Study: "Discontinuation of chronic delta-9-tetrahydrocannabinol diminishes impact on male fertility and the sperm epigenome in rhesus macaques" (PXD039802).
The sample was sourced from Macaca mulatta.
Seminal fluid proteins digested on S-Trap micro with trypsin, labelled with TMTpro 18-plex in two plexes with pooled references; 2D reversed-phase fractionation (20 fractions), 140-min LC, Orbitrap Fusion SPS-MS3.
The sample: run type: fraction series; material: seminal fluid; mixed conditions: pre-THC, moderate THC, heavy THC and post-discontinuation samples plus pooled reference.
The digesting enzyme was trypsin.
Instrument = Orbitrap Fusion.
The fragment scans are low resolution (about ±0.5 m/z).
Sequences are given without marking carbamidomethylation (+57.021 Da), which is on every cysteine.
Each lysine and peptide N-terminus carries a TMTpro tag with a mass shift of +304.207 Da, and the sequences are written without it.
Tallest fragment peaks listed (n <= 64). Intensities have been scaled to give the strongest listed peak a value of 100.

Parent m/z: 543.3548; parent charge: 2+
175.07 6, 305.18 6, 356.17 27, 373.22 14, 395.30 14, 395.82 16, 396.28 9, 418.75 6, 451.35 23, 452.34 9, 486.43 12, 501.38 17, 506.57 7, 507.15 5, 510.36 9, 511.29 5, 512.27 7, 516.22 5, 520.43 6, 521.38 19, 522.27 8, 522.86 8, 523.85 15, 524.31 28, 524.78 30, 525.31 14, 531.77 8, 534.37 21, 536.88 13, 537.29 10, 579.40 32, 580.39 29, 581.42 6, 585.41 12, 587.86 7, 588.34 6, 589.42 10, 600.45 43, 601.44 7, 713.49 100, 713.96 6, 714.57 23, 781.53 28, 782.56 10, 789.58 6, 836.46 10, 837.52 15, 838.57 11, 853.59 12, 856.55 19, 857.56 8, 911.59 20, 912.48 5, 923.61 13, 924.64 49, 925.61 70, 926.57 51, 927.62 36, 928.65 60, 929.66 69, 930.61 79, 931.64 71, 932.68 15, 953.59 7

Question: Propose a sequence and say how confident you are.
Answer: PVVLPTR
Certainty: 0.90

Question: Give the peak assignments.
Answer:
175.07: y(1)
373.22: y(3)
486.43: y(4)
585.41: y(5)
501.38: b(2)
600.45: b(3)
713.49: b(4)
911.59: b(6)
356.17: y(3)-NH3
534.37: precursor-H2O 2+
601.44: b(3) isotope
912.48: b(6) isotope

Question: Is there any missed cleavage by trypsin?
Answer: None present.

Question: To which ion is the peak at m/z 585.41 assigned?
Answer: The ion y(5) gives the peak at m/z 585.41; it corresponds to the last 5 residues (VLPTR), charge 1+.